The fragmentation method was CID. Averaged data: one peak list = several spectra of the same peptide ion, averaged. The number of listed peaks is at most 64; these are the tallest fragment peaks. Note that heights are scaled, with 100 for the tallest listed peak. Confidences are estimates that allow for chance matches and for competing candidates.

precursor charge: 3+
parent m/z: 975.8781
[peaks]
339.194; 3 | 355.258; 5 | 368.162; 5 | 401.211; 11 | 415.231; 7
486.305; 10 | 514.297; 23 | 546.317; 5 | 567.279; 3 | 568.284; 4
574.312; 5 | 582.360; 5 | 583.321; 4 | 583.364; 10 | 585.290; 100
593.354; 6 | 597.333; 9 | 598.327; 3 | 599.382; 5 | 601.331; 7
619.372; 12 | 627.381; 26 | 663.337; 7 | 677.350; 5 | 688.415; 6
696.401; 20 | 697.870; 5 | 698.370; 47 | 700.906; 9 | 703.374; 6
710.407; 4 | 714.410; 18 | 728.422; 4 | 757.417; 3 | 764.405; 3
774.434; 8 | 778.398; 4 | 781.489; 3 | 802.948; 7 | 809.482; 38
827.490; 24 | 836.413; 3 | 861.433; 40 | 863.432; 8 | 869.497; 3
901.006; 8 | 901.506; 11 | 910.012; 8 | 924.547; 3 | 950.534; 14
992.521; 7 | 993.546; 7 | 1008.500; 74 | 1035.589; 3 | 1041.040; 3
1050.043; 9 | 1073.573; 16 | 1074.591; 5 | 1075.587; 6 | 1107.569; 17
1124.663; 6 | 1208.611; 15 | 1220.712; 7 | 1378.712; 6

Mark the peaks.
585.290 y5 | 1008.500 y8 | 698.370 y6 | 861.433 y7 | 809.482 b8-H2O | 627.381 b6 | 827.490 b8 | 514.297 b5 | 696.401 b7-H2O | 714.410 b7 | 1107.569 y9 | 1208.611 y10 | 401.211 internal-MLGV | 486.305 a5 | 1050.043 y18(2+) | 992.521 y17-H2O(2+) | 415.231 b4 | 1124.663 b11 | 1378.712 y12 | 599.382 a6 | 574.312 internal-PSLIY | 924.547 b9 | 1041.040 y18-H2O(2+) | 567.279 y5-H2O | 836.413 y14-NH3(2+)

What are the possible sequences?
{"LMLGVLSIPSLIYFGLTVFYLPESPR": "99%"}

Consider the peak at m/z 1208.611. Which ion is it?
That peak, m/z 1208.611, is y10: the last 10 residues (TVFYLPESPR), charge 1+.

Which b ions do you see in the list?
b4, b5, b6, b7, b8, b9 and b11.